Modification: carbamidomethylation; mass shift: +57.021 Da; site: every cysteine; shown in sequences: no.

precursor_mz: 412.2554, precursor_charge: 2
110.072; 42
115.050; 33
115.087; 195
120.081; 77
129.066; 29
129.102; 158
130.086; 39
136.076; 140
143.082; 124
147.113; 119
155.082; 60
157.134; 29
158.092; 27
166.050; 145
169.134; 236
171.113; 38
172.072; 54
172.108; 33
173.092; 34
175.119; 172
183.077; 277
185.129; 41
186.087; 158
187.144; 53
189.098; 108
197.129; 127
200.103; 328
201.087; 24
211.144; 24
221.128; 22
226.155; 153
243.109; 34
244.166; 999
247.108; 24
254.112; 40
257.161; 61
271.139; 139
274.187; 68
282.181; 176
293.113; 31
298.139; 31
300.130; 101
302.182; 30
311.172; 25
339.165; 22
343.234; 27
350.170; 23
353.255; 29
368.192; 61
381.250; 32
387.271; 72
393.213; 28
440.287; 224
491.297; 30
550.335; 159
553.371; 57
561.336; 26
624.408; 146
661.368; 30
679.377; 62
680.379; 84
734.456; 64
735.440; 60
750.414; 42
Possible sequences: {"AQALPVPK": "99%"}
Modified residues: none
Chemical formula: C38H66N10O10
Theoretical neutral mass: 822.4963 Da
Mass error: -0.1 ppm
Intensity explained: 56%
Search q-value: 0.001
Observed mass: 822.496 Da
Order taken from the database: A1-Q2
Marked peaks: 147.113 -> y1, 244.166 -> y2, 343.234 -> y3, 440.287 -> y4, 553.371 -> y5, 624.408 -> y6, 200.103 -> b2, 271.139 -> b3, 129.102 -> y1-H2O, 130.086 -> y1-NH3, 226.155 -> y2-H2O, 735.440 -> y7-NH3, 183.077 -> b2-NH3, 254.112 -> b3-NH3, 172.108 -> a2, 157.134 -> int(AL-CO), 169.134 -> int(PV-CO), 185.129 -> int(AL), 197.129 -> int(PV), 211.144 -> int(LP), 282.181 -> int(ALP), 381.250 -> int(ALPV)

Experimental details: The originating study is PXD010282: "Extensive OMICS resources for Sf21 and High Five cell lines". The study's record names Spodoptera frugiperda and Trichoplusia ni. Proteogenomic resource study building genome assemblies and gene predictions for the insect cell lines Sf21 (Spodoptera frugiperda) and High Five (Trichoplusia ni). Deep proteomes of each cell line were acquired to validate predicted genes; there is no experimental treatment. Conditions of this sample: strain: Sf21; material: cells; extract: tryptic peptides, high pH reversed-phase prefractionated; method: MaxQuant Andromeda peak list, HCD FTMS. Proteins were subjected to digestion with trypsin. Where isotope peaks gave a fragment's charge, it was converted to its singly charged m/z.